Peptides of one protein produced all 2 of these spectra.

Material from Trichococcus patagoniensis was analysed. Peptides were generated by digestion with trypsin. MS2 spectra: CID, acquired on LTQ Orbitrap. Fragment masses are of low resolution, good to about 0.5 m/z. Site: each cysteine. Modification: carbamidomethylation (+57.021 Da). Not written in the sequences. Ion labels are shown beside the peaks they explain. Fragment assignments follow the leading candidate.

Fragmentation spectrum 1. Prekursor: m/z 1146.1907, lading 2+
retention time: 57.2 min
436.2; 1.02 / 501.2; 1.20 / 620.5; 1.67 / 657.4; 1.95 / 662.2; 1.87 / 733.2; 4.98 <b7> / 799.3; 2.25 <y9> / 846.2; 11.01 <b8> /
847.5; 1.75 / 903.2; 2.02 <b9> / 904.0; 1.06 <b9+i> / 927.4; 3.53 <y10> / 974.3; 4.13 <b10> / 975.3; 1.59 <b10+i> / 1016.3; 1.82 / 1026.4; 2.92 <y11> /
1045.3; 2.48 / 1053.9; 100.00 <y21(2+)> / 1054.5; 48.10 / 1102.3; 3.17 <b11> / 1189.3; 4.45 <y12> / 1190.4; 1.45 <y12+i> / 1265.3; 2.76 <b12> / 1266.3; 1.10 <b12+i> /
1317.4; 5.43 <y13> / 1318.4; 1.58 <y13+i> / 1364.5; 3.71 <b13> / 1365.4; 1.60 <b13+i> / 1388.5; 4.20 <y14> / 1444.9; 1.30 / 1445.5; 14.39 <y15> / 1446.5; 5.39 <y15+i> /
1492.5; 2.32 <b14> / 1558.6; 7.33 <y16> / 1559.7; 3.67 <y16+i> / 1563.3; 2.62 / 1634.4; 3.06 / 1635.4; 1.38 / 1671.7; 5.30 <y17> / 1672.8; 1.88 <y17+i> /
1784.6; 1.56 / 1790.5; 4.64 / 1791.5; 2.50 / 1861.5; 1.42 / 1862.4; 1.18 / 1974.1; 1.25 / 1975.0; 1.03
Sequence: ALPPQIIIGAQYVQAAGVALGLK [confident, 99%]

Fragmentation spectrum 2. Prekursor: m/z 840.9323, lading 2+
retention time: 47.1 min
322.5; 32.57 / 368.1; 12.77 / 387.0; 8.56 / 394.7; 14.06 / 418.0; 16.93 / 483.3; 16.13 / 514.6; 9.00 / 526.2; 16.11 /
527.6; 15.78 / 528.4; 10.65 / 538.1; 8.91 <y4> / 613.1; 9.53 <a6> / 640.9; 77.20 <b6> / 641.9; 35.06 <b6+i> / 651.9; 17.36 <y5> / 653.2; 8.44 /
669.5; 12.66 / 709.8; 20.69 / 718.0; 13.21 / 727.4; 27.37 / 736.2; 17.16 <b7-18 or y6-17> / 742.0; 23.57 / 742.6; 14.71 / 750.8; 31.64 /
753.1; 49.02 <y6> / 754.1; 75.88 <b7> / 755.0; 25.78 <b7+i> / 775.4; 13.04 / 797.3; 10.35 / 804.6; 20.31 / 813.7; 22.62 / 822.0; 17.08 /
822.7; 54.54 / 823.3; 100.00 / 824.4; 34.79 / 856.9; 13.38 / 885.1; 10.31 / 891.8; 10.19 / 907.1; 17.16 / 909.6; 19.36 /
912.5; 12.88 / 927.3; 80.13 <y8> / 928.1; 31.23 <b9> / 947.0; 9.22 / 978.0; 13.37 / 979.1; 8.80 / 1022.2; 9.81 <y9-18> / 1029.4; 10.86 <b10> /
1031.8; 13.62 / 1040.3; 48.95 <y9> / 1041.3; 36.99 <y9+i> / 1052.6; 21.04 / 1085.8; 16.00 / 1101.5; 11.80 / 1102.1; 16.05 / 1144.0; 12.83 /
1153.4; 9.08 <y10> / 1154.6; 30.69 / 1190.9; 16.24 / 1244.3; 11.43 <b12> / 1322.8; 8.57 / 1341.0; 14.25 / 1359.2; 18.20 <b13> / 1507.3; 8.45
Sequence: IDIDALLSSTNTDFR [confident, 99%]

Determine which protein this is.
Pyruvate dehydrogenase E1 component subunit alpha (C8U37_101217, A0A2T5IRE5).

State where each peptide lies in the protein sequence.
IDIDALLSSTNTDFR (8-22), ALPPQIIIGAQYVQAAGVALGLK (138-160).

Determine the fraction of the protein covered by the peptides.
38 of 369 residues (10%).